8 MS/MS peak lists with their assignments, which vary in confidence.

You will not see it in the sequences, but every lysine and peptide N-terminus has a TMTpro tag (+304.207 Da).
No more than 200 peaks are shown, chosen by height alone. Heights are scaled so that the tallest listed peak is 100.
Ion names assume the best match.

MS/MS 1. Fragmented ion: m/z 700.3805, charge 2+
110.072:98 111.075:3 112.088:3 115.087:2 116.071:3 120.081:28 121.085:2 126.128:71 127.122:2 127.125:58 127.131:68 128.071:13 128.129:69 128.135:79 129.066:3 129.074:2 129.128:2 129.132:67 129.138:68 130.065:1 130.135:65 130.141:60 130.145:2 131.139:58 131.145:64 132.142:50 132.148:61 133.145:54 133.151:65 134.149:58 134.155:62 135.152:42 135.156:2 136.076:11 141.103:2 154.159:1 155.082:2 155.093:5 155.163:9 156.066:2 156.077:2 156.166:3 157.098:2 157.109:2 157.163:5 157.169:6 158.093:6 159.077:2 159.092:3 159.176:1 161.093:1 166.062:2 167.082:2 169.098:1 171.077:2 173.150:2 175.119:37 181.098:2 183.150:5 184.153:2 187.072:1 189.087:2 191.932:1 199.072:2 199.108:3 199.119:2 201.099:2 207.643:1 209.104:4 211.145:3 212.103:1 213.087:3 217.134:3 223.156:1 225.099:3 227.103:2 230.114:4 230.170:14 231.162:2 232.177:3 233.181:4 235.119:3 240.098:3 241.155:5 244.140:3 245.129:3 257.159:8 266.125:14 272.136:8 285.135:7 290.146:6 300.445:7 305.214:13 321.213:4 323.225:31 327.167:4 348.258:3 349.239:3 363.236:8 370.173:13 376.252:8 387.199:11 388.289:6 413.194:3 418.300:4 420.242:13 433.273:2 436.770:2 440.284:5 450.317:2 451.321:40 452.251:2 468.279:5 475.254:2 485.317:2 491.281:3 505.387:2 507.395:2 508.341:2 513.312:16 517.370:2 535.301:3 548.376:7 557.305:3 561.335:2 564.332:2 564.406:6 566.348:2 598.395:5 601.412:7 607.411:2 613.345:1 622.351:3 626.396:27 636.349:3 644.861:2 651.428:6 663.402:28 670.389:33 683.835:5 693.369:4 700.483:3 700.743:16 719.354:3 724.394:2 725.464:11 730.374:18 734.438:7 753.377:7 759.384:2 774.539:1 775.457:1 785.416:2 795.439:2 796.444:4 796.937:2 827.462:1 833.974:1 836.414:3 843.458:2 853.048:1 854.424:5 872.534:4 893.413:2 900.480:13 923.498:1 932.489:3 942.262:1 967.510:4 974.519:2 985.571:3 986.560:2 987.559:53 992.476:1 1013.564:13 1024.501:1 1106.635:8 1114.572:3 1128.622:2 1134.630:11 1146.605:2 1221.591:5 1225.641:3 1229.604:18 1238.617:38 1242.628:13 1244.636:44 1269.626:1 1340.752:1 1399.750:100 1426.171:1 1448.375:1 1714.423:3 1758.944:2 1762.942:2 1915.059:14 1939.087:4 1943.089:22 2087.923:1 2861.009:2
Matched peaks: none made
Candidates: no reliable match
Measured neutral mass: 1398.746 Da

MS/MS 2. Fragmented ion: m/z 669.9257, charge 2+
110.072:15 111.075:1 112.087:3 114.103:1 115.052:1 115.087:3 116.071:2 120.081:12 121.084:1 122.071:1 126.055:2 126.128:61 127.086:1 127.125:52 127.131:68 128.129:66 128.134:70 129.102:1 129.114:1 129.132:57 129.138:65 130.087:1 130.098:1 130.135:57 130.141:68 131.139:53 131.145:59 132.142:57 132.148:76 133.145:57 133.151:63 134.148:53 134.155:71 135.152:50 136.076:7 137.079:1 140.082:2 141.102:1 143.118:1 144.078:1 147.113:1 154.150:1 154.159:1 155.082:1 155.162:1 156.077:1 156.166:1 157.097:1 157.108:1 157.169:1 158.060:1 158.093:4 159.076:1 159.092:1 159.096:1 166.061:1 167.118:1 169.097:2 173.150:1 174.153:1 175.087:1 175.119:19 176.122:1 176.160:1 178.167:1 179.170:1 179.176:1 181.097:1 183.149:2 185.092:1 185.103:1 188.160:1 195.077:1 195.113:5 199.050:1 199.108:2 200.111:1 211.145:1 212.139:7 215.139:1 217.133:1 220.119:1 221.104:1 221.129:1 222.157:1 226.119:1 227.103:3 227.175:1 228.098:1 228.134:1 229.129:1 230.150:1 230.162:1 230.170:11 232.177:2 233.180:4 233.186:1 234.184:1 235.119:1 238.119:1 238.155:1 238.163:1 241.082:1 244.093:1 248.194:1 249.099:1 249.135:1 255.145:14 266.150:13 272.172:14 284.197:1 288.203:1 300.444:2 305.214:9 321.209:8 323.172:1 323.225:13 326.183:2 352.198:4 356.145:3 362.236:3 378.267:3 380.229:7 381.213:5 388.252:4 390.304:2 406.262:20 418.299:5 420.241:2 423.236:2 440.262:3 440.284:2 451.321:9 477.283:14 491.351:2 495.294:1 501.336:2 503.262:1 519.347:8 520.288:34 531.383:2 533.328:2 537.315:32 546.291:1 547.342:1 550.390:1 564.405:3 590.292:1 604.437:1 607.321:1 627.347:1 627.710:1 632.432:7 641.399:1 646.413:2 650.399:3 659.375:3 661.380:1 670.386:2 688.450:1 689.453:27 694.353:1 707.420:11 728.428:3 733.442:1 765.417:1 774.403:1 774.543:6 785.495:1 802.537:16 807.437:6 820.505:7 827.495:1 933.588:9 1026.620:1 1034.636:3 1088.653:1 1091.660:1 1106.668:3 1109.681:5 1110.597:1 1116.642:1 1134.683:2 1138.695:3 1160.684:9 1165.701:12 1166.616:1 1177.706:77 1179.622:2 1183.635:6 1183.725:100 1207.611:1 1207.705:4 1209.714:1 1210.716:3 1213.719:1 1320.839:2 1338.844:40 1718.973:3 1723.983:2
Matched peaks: none made
Candidates: no peptide assigned
Measured neutral mass: 1337.837 Da

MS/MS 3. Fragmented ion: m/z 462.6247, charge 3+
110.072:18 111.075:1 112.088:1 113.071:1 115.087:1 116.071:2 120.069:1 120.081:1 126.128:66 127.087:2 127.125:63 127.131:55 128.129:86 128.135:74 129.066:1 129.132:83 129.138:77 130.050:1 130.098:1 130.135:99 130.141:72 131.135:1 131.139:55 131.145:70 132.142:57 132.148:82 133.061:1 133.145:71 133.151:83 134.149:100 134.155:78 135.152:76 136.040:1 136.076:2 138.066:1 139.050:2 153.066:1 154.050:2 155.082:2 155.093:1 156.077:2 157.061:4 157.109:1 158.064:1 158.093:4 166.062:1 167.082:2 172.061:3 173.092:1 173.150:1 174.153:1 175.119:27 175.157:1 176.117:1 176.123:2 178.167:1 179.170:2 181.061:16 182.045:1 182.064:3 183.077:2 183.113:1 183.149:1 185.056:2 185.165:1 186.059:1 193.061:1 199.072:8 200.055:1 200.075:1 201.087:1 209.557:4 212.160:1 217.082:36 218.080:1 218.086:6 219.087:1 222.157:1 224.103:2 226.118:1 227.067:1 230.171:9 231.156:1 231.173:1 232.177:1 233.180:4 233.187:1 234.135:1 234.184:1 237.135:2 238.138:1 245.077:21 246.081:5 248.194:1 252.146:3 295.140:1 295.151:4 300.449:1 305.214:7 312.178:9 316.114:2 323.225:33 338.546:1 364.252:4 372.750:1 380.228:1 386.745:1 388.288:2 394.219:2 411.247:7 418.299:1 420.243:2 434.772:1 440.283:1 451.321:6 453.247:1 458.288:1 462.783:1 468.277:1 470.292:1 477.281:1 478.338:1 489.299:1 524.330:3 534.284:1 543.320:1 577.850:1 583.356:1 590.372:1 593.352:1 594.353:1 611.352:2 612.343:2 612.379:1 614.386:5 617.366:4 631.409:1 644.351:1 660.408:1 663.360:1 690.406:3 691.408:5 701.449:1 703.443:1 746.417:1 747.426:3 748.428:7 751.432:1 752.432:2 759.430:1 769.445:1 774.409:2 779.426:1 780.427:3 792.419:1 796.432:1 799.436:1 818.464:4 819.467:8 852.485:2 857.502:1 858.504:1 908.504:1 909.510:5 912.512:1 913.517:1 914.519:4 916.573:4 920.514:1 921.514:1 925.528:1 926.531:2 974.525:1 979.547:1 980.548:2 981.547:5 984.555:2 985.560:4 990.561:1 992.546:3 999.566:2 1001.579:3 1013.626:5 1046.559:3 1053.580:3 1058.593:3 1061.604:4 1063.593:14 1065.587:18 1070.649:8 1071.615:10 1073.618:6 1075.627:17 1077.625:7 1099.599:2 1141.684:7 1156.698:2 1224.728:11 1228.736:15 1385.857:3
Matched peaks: none made
Candidates: unidentified
Measured neutral mass: 1384.852 Da

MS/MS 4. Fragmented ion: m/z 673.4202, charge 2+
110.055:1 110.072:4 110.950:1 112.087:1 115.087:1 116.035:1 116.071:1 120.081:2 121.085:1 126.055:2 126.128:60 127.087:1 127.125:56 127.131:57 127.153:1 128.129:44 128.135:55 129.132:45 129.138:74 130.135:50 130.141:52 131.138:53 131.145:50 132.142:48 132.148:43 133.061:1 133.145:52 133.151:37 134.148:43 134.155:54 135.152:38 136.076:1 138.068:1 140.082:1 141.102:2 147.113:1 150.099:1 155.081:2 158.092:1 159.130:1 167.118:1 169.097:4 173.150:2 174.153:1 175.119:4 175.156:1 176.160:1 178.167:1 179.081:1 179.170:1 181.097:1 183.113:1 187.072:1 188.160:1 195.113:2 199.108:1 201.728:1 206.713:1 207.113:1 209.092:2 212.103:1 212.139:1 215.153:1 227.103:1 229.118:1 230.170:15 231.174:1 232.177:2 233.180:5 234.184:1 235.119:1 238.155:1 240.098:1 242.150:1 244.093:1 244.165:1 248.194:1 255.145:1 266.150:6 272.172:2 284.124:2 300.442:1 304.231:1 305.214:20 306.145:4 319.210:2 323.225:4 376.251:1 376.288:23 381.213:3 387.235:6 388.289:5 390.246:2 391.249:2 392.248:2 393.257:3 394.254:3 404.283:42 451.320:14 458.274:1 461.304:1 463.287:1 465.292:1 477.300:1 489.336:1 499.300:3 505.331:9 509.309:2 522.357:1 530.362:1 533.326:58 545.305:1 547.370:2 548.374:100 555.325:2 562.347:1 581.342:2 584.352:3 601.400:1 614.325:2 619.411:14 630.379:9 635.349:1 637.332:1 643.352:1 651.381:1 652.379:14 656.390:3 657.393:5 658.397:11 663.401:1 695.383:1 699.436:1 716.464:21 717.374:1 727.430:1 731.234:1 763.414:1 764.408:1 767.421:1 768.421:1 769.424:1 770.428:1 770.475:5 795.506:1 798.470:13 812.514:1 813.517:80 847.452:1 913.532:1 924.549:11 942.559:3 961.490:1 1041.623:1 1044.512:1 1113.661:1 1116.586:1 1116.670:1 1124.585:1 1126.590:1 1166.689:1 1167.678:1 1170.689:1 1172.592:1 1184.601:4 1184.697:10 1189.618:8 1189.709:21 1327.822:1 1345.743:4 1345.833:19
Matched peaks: {"451.320": "y(1)", "548.374": "y(2)", "619.411": "y(3)", "716.464": "y(4)", "813.517": "y(5)", "942.559": "y(6)", "404.283": "b(1)", "533.326": "b(2)", "630.379": "b(3)", "727.430": "b(4)", "798.470": "b(5)", "530.362": "y(2)-18", "601.400": "y(3)-18", "699.436": "y(4)-17", "924.549": "y(6)-18", "376.288": "a(1)", "505.331": "a(2)", "770.475": "a(5)", "1345.833": "parent", "141.102": "internal PA-28", "167.118": "internal PP-28", "169.097": "internal PA", "195.113": "internal PP", "199.108": "internal EP-28", "209.092": "internal EP-18", "227.103": "internal EP", "266.150": "internal PPA", "305.214": "whole tag", "126.128": "tag reporter", "127.125": "tag reporter", "127.131": "tag reporter", "128.129": "tag reporter", "128.135": "tag reporter", "129.132": "tag reporter", "129.138": "tag reporter", "130.135": "tag reporter", "130.141": "tag reporter", "131.138": "tag reporter", "131.145": "tag reporter", "132.142": "tag reporter", "132.148": "tag reporter", "133.145": "tag reporter", "133.151": "tag reporter", "134.148": "tag reporter", "134.155": "tag reporter", "135.152": "tag reporter"}
Candidates:
- VEPPAPK	strong
Matched intensity: 86%
Measured neutral mass: 1344.826 Da

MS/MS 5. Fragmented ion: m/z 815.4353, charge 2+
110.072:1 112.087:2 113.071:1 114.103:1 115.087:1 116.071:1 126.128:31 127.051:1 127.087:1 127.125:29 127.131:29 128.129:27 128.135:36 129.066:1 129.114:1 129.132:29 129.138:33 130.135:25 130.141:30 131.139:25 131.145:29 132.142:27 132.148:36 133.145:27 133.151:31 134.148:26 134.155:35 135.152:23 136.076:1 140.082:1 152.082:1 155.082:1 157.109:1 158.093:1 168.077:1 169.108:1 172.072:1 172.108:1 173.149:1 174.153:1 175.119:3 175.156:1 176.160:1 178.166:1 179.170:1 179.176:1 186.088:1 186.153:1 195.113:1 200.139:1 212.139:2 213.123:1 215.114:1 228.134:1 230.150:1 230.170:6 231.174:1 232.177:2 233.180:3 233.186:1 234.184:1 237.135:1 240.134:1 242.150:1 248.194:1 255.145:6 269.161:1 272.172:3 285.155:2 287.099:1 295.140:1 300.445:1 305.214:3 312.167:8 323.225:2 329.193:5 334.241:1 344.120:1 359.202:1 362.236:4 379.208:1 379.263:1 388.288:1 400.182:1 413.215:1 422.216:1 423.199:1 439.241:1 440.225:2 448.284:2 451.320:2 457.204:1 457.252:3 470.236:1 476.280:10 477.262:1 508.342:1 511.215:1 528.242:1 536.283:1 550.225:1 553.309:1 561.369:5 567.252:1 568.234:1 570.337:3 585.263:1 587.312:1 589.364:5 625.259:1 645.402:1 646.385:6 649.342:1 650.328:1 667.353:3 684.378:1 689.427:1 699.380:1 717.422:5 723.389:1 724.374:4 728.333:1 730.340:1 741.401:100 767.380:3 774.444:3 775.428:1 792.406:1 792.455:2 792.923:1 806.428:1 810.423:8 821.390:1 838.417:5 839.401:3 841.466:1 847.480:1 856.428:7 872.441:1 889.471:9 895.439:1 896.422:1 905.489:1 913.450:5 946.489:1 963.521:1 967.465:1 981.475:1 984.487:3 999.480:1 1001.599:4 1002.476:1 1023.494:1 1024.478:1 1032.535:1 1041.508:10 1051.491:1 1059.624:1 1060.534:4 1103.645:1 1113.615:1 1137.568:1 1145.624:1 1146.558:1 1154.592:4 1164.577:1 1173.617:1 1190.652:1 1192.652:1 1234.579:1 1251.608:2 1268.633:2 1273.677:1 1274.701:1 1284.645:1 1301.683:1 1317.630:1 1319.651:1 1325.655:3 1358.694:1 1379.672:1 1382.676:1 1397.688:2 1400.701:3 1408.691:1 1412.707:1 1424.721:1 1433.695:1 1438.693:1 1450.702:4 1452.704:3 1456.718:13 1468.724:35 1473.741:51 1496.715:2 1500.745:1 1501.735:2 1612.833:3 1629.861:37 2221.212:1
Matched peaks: none made
Candidates: none found
Measured neutral mass: 1628.856 Da

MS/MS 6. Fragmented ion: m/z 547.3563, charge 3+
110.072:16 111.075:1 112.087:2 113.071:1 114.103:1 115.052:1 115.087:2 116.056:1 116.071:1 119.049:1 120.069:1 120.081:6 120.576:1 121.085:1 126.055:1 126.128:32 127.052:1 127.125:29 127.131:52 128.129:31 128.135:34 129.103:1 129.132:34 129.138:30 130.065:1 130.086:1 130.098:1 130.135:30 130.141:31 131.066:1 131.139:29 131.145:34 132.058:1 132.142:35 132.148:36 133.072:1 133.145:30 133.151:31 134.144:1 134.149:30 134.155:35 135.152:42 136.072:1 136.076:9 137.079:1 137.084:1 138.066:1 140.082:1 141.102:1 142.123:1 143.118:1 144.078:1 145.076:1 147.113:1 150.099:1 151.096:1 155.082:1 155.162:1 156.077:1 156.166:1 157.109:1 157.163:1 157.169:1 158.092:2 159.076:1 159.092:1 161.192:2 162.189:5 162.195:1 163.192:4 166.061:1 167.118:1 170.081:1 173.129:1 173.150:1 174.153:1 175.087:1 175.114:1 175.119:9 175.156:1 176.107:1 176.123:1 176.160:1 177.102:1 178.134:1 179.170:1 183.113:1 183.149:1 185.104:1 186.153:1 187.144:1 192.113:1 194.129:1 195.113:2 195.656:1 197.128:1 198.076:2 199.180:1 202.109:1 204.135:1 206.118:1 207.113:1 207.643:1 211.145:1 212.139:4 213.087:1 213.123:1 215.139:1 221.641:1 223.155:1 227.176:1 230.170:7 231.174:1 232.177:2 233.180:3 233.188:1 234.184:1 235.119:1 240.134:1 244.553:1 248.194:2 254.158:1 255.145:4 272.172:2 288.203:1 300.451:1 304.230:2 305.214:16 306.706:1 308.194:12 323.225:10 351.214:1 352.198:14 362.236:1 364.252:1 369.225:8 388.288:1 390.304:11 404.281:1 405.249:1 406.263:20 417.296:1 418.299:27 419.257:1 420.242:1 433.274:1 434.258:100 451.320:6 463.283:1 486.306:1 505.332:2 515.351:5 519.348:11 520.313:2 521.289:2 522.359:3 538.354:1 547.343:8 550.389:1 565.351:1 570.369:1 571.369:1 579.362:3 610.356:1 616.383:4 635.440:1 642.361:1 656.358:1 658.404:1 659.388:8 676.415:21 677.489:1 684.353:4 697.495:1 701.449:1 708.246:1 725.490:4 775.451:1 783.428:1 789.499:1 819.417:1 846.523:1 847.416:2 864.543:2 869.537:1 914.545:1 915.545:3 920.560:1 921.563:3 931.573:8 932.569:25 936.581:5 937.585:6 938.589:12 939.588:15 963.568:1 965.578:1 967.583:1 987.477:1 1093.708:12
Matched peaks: none made
Candidates: unknown
Measured neutral mass: 1639.047 Da

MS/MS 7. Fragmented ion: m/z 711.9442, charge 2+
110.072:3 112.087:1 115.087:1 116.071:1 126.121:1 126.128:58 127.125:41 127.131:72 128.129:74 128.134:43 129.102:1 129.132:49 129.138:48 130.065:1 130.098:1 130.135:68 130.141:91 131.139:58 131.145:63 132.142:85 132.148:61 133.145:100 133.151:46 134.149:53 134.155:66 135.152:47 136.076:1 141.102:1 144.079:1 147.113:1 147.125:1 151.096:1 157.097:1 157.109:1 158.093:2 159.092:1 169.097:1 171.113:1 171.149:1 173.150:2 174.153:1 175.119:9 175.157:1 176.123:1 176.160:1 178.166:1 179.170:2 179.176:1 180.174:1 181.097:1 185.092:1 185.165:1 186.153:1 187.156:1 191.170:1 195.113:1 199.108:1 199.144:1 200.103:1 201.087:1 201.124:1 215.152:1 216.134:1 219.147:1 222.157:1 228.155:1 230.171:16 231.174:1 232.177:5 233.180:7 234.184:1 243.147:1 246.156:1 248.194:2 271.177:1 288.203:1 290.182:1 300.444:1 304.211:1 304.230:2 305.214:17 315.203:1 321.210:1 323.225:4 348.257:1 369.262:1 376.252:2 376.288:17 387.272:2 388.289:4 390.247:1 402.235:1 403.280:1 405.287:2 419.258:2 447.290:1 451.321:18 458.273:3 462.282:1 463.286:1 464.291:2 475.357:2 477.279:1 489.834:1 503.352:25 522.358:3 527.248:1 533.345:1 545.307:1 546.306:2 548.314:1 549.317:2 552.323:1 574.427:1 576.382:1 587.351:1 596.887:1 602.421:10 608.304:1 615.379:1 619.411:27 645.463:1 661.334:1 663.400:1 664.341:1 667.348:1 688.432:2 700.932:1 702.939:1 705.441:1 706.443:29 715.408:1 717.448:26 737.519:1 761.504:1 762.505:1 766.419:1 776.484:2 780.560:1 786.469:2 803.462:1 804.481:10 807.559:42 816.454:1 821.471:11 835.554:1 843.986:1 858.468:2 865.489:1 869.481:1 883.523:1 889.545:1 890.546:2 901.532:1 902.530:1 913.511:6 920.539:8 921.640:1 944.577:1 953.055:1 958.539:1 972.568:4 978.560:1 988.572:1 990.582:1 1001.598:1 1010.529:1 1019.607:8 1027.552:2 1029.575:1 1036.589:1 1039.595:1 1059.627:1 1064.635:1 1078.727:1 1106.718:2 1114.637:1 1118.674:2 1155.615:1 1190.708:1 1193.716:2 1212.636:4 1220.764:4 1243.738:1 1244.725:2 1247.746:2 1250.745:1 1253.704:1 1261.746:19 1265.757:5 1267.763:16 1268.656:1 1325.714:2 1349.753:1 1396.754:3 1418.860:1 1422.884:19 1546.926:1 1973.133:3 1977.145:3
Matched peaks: {"451.321": "y(1)", "522.358": "y(2)", "619.411": "y(3)", "706.443": "y(4)", "376.252": "b(1)", "717.448": "b(4)", "804.481": "b(5)", "901.532": "b(6)", "972.568": "b(7)", "688.432": "y(4)-18", "786.469": "b(5)-18", "883.523": "b(6)-18", "348.257": "a(1)", "776.484": "a(5)", "944.577": "a(7)", "702.939": "parent-18^2", "1422.884": "parent", "305.214": "whole tag", "126.121": "tag reporter", "126.128": "tag reporter", "127.125": "tag reporter", "127.131": "tag reporter", "128.129": "tag reporter", "128.134": "tag reporter", "129.132": "tag reporter", "129.138": "tag reporter", "130.135": "tag reporter", "130.141": "tag reporter", "131.139": "tag reporter", "131.145": "tag reporter", "132.142": "tag reporter", "132.148": "tag reporter", "133.145": "tag reporter", "133.151": "tag reporter", "134.149": "tag reporter", "134.155": "tag reporter", "135.152": "tag reporter"}
Candidates:
- ALEVSPAK	weak
Measured neutral mass: 1421.874 Da

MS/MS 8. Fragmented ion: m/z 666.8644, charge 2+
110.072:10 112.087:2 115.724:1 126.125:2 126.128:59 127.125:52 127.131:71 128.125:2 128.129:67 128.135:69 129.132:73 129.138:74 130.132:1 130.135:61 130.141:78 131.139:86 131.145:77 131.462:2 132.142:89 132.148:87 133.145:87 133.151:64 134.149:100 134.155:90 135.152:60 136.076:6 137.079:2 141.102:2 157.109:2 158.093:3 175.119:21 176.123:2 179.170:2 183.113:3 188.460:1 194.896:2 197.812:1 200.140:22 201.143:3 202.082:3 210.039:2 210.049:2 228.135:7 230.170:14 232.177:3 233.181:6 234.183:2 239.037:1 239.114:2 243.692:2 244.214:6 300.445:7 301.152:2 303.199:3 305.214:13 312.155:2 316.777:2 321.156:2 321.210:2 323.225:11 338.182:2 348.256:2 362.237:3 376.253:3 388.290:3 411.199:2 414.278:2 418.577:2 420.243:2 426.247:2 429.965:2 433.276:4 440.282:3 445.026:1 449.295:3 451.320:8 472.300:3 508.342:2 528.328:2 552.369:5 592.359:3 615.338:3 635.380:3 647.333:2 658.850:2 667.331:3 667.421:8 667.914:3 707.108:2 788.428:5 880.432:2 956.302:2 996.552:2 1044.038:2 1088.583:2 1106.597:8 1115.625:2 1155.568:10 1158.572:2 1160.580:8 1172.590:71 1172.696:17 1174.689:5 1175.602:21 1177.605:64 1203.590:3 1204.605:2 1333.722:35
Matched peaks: none made
Candidates: none found
Measured neutral mass: 1331.714 Da

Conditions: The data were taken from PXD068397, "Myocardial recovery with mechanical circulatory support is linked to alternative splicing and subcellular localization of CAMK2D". Material from Homo sapiens was analysed. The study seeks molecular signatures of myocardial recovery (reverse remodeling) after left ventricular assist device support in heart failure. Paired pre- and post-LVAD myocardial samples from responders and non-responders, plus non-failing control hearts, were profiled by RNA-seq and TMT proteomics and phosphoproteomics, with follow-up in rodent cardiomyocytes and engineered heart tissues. Proteins were cut into peptides with trypsin. Note that the instrument was Q Exactive HF-X. Multiply charged fragments may be listed at their singly charged m/z, since the data were charge-deconvoluted.